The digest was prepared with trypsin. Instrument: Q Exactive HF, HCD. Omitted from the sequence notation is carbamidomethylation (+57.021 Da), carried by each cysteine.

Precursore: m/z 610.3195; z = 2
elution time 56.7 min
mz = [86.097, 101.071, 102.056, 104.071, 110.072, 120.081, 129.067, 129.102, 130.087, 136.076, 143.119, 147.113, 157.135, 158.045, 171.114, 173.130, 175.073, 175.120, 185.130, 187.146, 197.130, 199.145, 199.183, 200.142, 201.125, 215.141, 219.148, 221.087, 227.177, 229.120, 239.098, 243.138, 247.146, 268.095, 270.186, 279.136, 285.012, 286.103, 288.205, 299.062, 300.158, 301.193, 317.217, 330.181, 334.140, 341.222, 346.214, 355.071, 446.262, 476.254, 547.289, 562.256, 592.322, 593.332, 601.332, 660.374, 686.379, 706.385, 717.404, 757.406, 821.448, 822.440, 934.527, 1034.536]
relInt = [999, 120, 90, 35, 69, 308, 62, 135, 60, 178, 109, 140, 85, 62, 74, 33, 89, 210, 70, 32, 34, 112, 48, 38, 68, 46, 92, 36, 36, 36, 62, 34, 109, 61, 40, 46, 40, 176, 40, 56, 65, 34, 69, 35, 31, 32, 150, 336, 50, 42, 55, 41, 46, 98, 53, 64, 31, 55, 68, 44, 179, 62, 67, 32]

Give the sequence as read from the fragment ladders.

The precursor's neutral mass is 1218.624 Da, given m/z 610.3195 and charge 2+.

Stepping through the y ions from the C-terminus, beginning from water plus a proton (19.018):
y1 147.113: +128.095 = K
y3 317.217: +170.104 = possibly A + V, or G + L/I (order not shown)
y4 446.262: +129.045 = E
y5 593.332: +147.070 = F
y7 821.448: +228.116 = possibly D + L/I, or E + V (order not shown)
y8 934.527: +113.079 = L/I
Beyond the last y ion, up to the whole peptide (MH+): 285.10 = an unresolved gap

Stepping through the b ions from the N-terminus, beginning from a proton (1.007):
b1 158.045: +157.038 = E with the terminal +27.99
b2 286.103: +128.058 = Q

These singly charged ions give only part of the sequence: (fo)-EQL<228.116>FE<170.104>K. L stands for leucine or isoleucine, which have the same mass.

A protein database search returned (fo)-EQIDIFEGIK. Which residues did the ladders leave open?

228.116 Da is DI, whose residues add up to 228.111.
170.104 Da is GI, whose residues add up to 170.106.
Peptide mass: 1218.613 Da (calculated).

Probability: 90%
Annotated peaks:
147.113 y1
317.217 y3
446.262 y4
593.332 y5
821.448 y7
934.527 y8
158.045 b1
286.103 b2
129.102 y1-H2O
130.087 y1-NH3
268.095 b2-H2O
300.158 internal EGI
334.140 internal FEG
86.097 imm(L/I)
101.071 imm(Q)
102.056 imm(E)
120.081 imm(F)